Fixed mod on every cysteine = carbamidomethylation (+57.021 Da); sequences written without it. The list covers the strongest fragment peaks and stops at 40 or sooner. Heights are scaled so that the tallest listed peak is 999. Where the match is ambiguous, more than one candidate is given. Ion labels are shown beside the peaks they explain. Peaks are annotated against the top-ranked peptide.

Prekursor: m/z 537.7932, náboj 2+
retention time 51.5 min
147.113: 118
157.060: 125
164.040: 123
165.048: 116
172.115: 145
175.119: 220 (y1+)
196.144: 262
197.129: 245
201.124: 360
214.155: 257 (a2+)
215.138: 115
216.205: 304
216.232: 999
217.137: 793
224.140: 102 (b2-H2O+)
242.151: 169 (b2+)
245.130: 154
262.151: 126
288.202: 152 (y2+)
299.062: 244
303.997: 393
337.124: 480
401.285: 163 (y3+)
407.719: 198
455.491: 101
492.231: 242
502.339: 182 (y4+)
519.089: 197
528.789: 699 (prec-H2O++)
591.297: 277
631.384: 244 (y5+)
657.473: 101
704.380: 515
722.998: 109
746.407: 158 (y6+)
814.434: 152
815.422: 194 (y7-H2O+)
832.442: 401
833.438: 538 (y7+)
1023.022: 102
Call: QLSDETLLR [high, 99%]
Elemental formula: C45H79N13O17
Precursor error: +0.1 ppm
Protein match: Lamin-B1 isoform X1 (lmnb1, A0AC58GIK1)
Organism: Danio rerio
Neutral mass: 1073.572 Da
Order taken from the database: Q1-L2
Apparently also in the isolation window: MLQLVEESK [z=2] - 147.113 y1+, 245.130 b2+, 492.231 y4+, 591.297 y5+, 704.380 y6+, 832.442 y7+

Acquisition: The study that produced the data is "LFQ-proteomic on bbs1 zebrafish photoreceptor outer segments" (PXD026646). The specimen is from Danio rerio. Recorded for this sample: material: photoreceptor outer segments (retina); genotype: bbs1 knockout; time: adult, 5 months; extract: sucrose gradient enriched outer segments. Proteins were cut into peptides with trypsin. Fragmentation was carried out by HCD, with Q Exactive HF as the instrument.